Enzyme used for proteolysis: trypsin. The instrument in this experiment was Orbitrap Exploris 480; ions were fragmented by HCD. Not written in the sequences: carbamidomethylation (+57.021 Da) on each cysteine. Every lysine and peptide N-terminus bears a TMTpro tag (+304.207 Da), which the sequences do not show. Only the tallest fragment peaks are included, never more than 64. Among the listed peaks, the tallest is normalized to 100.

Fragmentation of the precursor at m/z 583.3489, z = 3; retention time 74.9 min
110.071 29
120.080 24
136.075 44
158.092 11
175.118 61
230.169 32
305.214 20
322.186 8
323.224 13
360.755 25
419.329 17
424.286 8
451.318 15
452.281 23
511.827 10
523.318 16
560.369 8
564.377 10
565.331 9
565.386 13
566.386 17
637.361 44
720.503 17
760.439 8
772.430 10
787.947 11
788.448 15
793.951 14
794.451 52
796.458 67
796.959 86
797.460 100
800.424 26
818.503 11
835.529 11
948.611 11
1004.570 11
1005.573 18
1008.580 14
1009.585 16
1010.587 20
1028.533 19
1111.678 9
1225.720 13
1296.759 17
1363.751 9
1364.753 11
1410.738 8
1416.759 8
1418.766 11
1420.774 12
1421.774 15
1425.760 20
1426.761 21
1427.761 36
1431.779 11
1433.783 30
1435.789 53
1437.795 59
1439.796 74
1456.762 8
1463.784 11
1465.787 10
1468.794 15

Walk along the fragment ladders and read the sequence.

From precursor m/z 583.3489 and charge 3+, the neutral mass comes to 1747.025 Da.

Reading the y ions from the C-terminus, with water plus a proton (19.018) as the start:
y1 175.118: +156.100 = R
y 835.529: +660.411 = a stretch that the mass alone does not identify
y 948.611: +113.082 = L/I
y 1111.678: +163.067 = Y
y 1225.720: +114.042 = N
y 1296.759: +71.039 = A
MH+ minus the last y ion: 451.27 = F with the terminal +304.21

b fragments, read from the N-terminus, starting with one proton (1.007):
b1 452.281: +451.274 = F with the terminal +304.21
b2 523.318: +71.037 = A
b3 637.361: +114.043 = N
b4 800.424: +163.063 = Y

Reading, N- to C-terminus: FANYL[660.411 Da]R (unresolved stretches are given as masses). Leu and Ile weigh the same, so both are written L.

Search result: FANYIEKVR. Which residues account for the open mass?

660.411: EK(tmtpro)V, 660.413 by calculation
Whole peptide: calculated 1747.028 Da, measured 1747.025.

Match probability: 0.99
Labelled peaks: immonium F 120.080, immonium Y 136.075, y1-NH3 158.092, y1 175.118, cleaved tag 305.214, a1 424.286, b1 452.281, b2 523.318, b3 637.361, a4 772.430, b4 800.424, y4-NH3 818.503, y4 835.529, y5 948.611, y6 1111.678, y7 1225.720, y8 1296.759